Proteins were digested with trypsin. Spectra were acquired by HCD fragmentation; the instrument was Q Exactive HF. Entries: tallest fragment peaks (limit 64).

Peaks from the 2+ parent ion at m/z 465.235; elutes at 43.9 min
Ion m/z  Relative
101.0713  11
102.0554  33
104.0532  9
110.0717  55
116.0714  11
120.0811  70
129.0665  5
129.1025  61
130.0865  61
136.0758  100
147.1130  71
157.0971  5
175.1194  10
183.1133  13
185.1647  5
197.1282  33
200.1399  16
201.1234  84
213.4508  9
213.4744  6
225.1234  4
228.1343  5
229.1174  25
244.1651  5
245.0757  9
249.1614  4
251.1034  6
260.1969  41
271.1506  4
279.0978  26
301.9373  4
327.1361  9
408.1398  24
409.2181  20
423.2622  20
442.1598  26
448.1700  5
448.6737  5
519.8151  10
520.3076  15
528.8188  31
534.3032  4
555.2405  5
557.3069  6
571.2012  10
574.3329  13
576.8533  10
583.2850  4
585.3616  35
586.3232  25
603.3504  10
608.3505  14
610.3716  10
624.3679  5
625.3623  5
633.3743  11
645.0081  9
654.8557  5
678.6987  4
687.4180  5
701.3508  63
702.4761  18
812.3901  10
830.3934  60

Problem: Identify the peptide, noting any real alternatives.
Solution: VEDYYLK (almost certain, 99%)

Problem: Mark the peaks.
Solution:
136.0758: Imm-Y
201.1234: a2
147.1130: y1
701.3508: y5
130.0865: y1-NH3
129.1025: y1-H2O
830.3934: y6
260.1969: y2
102.0554: Imm-E
279.0978: int. DY
442.1598: int. DYY
586.3232: y4
229.1174: b2
408.1398: int. EDY
423.2622: y3
812.3901: y6-H2O
571.2012: int. EDYY
245.0757: int. ED
327.1361: int. YY
251.1034: int. DY-CO

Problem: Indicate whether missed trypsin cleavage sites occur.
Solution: It has none.